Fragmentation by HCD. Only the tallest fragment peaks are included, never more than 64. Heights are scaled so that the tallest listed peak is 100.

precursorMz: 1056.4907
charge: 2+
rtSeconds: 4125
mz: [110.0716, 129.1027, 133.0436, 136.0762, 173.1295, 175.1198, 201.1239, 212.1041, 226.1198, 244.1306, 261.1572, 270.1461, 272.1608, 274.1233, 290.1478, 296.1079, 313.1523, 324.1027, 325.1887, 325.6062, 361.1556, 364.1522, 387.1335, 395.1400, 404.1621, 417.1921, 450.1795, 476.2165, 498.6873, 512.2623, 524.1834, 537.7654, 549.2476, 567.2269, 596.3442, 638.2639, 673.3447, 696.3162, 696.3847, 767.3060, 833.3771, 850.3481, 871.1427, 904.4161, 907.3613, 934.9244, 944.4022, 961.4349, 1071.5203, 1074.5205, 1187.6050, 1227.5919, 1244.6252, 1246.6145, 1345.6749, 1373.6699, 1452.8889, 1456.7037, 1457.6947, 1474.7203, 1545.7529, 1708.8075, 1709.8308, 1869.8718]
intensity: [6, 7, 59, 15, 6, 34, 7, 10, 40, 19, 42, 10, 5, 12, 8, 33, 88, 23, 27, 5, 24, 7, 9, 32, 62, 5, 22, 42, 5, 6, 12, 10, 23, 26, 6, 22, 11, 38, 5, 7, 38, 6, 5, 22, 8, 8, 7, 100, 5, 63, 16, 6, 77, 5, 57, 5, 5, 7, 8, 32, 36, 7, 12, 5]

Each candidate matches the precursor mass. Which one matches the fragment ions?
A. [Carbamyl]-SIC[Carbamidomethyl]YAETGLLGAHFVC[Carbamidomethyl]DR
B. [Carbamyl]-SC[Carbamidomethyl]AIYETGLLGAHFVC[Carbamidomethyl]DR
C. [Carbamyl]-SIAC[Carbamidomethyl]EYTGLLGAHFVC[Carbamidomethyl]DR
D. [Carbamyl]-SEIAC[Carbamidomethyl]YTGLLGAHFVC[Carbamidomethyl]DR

A - [Carbamyl]-SIC[Carbamidomethyl]YAETGLLGAHFVC[Carbamidomethyl]DR.

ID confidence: 99%
Peak labels: {"110.07": "imm(H)", "133.04": "imm(C(cam))", "136.08": "imm(Y)", "175.12": "y1", "226.12": "b2-H2O", "244.13": "b2", "272.16": "internal-TGL", "274.12": "internal-IC[Carbamidomethyl]", "290.15": "y2", "296.11": "internal-C[Carbamidomethyl]Y-CO", "324.10": "internal-C[Carbamidomethyl]Y", "364.15": "internal-YAE", "395.14": "internal-C[Carbamidomethyl]YA", "404.16": "b3", "450.18": "y3", "524.18": "internal-C[Carbamidomethyl]YAE", "537.77": "y9^2", "549.25": "y4", "567.23": "b4", "638.26": "b5", "673.34": "y12^2", "696.32": "y5", "767.31": "b6", "833.38": "y6", "850.35": "b7-H2O", "904.42": "y7", "907.36": "b8-H2O", "934.92": "y16^2", "944.40": "y8-NH3", "961.43": "y8", "1074.52": "y9", "1187.61": "y10", "1227.59": "y11-NH3", "1244.63": "y11", "1345.67": "y12", "1456.70": "y13-H2O", "1457.69": "y13-NH3", "1474.72": "y13", "1545.75": "y14", "1708.81": "y15"}